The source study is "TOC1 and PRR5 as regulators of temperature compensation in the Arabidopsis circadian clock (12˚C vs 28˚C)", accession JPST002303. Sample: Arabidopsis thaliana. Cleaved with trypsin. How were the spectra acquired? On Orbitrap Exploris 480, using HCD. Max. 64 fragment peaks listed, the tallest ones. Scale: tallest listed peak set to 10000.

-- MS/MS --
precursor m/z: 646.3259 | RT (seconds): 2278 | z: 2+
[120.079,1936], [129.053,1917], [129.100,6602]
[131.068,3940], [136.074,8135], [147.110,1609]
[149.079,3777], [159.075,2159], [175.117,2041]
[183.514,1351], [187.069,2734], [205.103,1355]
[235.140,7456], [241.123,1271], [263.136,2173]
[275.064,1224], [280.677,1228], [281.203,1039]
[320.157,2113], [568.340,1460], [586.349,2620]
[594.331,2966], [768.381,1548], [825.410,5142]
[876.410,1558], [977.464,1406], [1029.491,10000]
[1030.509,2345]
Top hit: YVGFGSSPGPAPR [fairly confident]
Mass error: +1.2 ppm; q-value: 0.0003; Measured neutral mass: 1290.637 Da; Order not shown by the fragments: Y1-V2, P8-P12
Interpreted peaks:
y1	175.117
y6	594.331
y8	768.381
y9	825.410
y11	1029.491
b2	263.136
b3	320.157
a2	235.140
immonium F	120.079
immonium Y	136.074